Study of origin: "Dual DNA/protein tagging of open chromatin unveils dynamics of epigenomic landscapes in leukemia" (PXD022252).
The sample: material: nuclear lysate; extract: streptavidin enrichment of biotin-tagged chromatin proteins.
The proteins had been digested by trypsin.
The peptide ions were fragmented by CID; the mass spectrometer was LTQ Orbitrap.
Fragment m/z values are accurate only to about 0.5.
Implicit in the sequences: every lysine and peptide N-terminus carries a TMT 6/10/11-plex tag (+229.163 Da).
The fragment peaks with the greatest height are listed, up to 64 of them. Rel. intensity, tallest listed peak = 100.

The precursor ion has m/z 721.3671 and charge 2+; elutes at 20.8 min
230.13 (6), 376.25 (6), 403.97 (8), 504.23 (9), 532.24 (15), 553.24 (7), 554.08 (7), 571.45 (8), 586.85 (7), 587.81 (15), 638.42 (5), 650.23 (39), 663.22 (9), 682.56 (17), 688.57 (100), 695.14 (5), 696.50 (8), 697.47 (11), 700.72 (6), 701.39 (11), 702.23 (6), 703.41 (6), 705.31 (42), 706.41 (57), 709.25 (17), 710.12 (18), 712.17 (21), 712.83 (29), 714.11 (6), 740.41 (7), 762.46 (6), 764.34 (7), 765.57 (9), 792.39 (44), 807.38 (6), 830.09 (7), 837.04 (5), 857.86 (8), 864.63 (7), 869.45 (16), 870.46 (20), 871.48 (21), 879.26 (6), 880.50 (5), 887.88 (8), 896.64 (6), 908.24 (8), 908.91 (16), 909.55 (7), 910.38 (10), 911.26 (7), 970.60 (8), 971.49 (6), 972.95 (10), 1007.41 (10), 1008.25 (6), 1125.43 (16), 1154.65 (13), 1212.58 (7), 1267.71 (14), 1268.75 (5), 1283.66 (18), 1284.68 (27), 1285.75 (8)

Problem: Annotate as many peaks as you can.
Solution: a2 (376.25); a3 (504.23); b3 (532.24); y5 (650.23); b4 (663.22); precursor-18^2 (712.17); y6-17 (762.46); a5 (764.34); b5 (792.39); b6 (879.26); y7 (910.38); y7 M+1 (911.26); b7 (1007.41); b7 M+1 (1008.25); y9 (1125.43); b8 (1154.65); b9 (1267.71); b9 M+1 (1268.75)

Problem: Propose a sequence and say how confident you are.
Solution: SSQMESQFLR - 99%

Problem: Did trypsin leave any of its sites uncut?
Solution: No missed cleavages.

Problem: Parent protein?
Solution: Outer kinetochore KNL1 complex subunit KNL1 (KNL1, Q8NG31), residues 1868 to 1877.

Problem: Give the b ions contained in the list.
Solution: b3, b4, b5, b6, b7, b8 and b9.

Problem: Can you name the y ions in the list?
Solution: y5, y7 and y9.